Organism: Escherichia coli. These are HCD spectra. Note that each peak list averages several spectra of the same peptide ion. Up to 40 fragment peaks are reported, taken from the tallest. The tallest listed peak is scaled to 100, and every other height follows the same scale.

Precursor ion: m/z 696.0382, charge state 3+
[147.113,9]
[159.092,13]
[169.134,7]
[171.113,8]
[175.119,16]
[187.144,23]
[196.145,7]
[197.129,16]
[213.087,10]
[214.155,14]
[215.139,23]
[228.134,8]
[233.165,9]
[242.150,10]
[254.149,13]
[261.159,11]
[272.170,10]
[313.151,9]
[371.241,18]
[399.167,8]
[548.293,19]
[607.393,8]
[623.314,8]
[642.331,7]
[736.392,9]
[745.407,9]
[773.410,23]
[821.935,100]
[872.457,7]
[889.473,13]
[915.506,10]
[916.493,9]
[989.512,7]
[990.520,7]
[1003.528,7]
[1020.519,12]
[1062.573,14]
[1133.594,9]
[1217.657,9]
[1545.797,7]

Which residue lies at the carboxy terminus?
That is arginine (R).

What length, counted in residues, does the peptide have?
It has 20 residues.

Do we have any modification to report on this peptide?
Nope.

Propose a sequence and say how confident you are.
1. LTGATPPDTGIFGIMKDVPR | 99%

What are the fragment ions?
mz,ion
171.113,GI internal
175.119,y1
187.144,a2
197.129,b2-H2O
213.087,PD internal
215.139,b2
233.165,IF-CO internal
254.149,b3-H2O
261.159,IF internal
371.241,y3
745.407,y6
773.410,y14++
821.935,y15++
872.457,y16++
915.506,y8
1062.573,y9
1545.797,y14

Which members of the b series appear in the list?
b2.

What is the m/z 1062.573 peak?
The peak at m/z 1062.573 belongs to y9, i.e. the last 9 residues (FGIMKDVPR), charge 1+.

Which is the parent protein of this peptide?
Sulfate transporter CysZ (cysZ, P0A6J3), residues 115 to 134.

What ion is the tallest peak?
m/z: 821.935 | Ion: y15++ | Description: the last 15 residues (PPDTGIFGIMKDVPR), charge 2+